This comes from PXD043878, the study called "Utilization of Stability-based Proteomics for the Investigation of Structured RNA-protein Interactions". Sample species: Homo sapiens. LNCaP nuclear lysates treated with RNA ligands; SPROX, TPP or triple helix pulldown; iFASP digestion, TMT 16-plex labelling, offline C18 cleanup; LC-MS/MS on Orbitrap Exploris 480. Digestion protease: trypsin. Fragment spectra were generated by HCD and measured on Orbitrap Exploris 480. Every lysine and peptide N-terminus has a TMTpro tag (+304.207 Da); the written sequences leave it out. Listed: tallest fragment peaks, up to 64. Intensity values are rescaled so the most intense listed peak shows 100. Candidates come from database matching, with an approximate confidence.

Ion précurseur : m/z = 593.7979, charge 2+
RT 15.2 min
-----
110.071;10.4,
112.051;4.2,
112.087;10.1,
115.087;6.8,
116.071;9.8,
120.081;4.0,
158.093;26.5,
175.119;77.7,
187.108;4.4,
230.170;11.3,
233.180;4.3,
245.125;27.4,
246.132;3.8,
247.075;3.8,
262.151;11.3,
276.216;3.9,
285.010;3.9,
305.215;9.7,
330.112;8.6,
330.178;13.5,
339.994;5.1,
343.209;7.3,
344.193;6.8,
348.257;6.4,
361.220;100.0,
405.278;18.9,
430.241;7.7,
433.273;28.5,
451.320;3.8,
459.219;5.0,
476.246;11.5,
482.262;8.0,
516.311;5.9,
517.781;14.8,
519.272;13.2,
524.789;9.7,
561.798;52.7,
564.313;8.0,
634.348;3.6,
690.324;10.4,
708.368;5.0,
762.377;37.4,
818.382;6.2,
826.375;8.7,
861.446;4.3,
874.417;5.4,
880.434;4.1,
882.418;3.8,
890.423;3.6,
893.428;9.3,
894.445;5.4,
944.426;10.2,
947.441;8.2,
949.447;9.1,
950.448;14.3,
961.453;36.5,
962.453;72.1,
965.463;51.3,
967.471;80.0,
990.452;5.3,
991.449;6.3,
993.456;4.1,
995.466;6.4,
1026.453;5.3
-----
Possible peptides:
  QMM[Oxidation]DVSR [fairly high]
Modifications: oxidation on M3 | Molecular formula: C41[13C]7H84N12[15N]2O16S2 | Monoisotopic mass: 1185.5807 Da | Protein: Transport and Golgi organization protein 1 homolog (MIA3, Q5JRA6) | Position in protein: 1453-1459
Fragment assignments: {"112.087": "imm R-NH3", "158.093": "y1-NH3", "175.119": "y1", "245.125": "y2-NH3", "262.151": "y2", "305.215": "cleaved tag", "343.209": "y3-H2O", "344.193": "y3-NH3", "361.220": "y3", "405.278": "a1", "433.273": "b1", "459.219": "y4-NH3", "476.246": "y4", "561.798": "precursor-CH4SO 2+", "564.313": "b2", "690.324": "y6-CH4SO", "762.377": "b4-CH4SO", "826.375": "b4", "861.446": "b5-CH4SO"}